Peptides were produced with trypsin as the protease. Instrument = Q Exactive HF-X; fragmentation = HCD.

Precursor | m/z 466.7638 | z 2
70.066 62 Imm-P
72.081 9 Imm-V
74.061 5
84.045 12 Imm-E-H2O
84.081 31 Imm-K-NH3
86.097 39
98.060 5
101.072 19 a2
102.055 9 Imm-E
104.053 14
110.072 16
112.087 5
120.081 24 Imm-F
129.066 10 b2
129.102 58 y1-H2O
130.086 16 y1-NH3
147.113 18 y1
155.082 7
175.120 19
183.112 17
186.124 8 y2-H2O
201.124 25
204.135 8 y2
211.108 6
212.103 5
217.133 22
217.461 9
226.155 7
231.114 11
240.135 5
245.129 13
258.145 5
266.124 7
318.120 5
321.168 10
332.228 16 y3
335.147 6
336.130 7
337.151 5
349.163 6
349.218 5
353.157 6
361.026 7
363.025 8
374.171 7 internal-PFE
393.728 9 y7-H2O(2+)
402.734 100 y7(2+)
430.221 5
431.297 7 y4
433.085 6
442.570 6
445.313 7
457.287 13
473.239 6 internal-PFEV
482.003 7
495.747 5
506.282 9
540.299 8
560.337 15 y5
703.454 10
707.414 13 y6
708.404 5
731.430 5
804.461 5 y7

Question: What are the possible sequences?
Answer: GAPFEVKGK
Chance of being right: 0.99

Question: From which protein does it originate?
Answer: Aminoacyl tRNA synthase complex-interacting multifunctional protein 1 (Aimp1, P31230), residues 288 to 296.

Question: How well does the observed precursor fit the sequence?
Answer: From the calculated m/z, 466.7636, an error of +0.4 ppm follows.